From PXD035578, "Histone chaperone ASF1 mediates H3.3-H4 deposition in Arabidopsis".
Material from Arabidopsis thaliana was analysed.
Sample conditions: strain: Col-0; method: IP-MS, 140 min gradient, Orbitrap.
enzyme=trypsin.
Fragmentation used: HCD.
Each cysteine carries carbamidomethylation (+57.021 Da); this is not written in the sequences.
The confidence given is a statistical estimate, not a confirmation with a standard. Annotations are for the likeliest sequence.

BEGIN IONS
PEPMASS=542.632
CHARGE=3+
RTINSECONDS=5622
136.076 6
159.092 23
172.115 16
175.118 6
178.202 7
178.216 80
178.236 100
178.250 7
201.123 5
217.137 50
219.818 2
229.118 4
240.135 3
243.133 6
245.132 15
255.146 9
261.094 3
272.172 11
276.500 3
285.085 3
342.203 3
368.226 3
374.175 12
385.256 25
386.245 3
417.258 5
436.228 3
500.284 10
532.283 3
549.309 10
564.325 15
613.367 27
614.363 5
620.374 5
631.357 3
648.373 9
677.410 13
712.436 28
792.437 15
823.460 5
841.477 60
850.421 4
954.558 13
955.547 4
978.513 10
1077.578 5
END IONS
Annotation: y3 (417.258) | y4 (564.325) | y5 (677.410) | y6 (792.437) | y7 (978.513) | y8 (1077.578) | b4 (386.245) | b5 (549.309) | b6 (648.373) | b3-H2O (255.146) | b4-H2O (368.226) | b5-NH3 (532.283) | a6 (620.374) | imm Y (136.076) | imm W (159.092)
Suggested sequence: KGSLYVWDLFNRK
P(correct): 99%
Modifications: none
Formula: C77H116N20O19
Intensity explained: 20%
Backbone bonds with an ion: 7 of 12
Measured neutral mass: 1624.874 Da
Residues the ladder does not order: K1-L4, N11-K13